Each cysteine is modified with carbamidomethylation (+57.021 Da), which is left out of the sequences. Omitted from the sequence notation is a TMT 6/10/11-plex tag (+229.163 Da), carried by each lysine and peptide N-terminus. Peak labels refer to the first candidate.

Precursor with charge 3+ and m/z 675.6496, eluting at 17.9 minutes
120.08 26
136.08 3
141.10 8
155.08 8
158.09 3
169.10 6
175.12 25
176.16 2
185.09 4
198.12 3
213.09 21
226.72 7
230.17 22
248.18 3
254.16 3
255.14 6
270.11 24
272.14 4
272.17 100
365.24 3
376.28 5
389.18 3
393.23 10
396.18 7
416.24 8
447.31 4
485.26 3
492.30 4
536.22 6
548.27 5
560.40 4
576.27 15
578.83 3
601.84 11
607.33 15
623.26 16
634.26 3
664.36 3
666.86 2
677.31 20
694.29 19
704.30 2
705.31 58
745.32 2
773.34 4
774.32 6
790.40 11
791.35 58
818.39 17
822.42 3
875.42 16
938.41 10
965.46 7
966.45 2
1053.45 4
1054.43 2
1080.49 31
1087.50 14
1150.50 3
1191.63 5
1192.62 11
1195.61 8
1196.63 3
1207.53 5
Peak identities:
| m/z | ion |
|---|---|
| 120.08 | immonium F |
| 141.10 | int PA-CO |
| 155.08 | int GP |
| 158.09 | y1-NH3 |
| 169.10 | int PA |
| 175.12 | y1 |
| 185.09 | int PD-CO |
| 213.09 | int PD |
| 230.17 | whole tag |
| 270.11 | int GPD |
| 272.14 | y2-NH3 |
| 396.18 | y7 2+ |
| 416.24 | b2 |
| 536.22 | y4 |
| 548.27 | a3 |
| 576.27 | b3 |
| 623.26 | y5 |
| 677.31 | a4 |
| 694.29 | y6 |
| 705.31 | b4 |
| 773.34 | y7-H2O |
| 774.32 | y7-NH3 |
| 790.40 | a5 |
| 791.35 | y7 |
| 818.39 | b5 |
| 875.42 | b6 |
| 938.41 | y8 |
| 1053.45 | y9 |
| 1087.50 | b8 |
| 1150.50 | y10 |
| 1207.53 | y11 |
Best candidate: GECEIGPDFPASSCNR, 99%
Modified residues: only the fixed ones | Mass error: +16.7 ppm | Explained intensity: 62% | Cleavages seen: 12 of 15 | Observed mass: 2023.927 Da | Stretches of unproven order: G1-E2, S13-N15
Looks chimeric with: YVDGWDDPR, charge 2, m/z 676.34; its peaks: y2 272.17, b2 492.30, b3 607.33, b4 664.36, y6 745.32, b6 965.46, b7 1080.49

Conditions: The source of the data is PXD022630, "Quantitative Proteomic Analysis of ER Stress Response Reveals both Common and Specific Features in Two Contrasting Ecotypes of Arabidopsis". Sample species: Arabidopsis thaliana. Sample conditions: material: whole seedlings. Protease used: trypsin. How were the spectra acquired? On Q Exactive, using HCD.